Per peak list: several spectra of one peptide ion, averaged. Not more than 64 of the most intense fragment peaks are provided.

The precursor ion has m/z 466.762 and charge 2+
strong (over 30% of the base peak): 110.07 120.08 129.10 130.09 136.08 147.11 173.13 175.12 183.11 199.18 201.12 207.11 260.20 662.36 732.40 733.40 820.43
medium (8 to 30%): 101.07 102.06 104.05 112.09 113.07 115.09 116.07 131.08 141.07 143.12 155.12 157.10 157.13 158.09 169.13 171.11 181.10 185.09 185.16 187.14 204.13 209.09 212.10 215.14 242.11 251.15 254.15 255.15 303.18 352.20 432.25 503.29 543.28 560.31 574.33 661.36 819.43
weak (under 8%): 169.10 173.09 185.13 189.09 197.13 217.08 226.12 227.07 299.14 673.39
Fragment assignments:
112.09	immonium R-NH3
158.09	y1-NH3
173.13	a2
175.12	y1
183.11	b2-H2O
201.12	b2
254.15	b3-H2O
303.18	y3
503.29	y5
574.33	y6
661.36	y7
732.40	y8
819.43	y9
Best candidate: ISASASLGAR (0.99)
Mods: none; Formula: C38H69N13O14; Bond coverage: 7 of 9; From protein: Flagellar protein FliO (fliO, P22586); Position in protein: 56-65; Protein's organism: Escherichia coli

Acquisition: Species of origin: Escherichia coli. Note that fragmentation was by HCD.